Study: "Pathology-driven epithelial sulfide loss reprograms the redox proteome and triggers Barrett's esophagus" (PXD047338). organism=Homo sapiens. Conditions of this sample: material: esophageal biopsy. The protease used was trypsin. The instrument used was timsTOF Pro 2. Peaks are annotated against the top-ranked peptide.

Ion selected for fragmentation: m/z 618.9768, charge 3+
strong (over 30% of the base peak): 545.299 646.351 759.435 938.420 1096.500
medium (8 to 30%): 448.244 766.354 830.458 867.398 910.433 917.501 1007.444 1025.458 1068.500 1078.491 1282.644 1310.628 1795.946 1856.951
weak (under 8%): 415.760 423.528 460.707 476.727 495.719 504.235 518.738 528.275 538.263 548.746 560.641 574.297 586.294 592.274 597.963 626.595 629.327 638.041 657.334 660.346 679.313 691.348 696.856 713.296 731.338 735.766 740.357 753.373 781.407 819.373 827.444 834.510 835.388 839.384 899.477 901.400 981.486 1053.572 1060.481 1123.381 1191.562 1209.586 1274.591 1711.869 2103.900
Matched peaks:
m/z 448.244: y4+
m/z 460.707: b10-H2O++
m/z 504.235: b11-H2O++
m/z 528.275: y5-NH3+
m/z 545.299: y5+
m/z 548.746: b12++
m/z 629.327: y6-NH3+
m/z 646.351: y6+
m/z 679.313: b7+
m/z 696.856: y14-H2O++
m/z 759.435: y7+
m/z 766.354: b8+
m/z 827.444: y16++
m/z 830.458: y8+
m/z 867.398: b9+
m/z 899.477: y9-H2O+
m/z 910.433: a10+
m/z 917.501: y9+
m/z 938.420: b10+
m/z 1007.444: b11-H2O+
m/z 1025.458: b11+
m/z 1068.500: a12+
m/z 1078.491: b12-H2O+
m/z 1096.500: b12+
m/z 1191.562: b13-H2O+
m/z 1209.586: b13+
m/z 1310.628: b14+
ID: SGGSRSFSTASAITPSVSR - 0.99
Modified residues: none
Chemical formula: C76H127N25O29
Calculated monoisotopic mass: 1853.9232 Da
Error: -7.9 ppm
Matched intensity: 72%
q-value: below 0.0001
Taxon: Homo sapiens
Measured neutral mass: 1853.909 Da
Order not fixed by the main ion series: S1-G3, S4-F7, S16-R19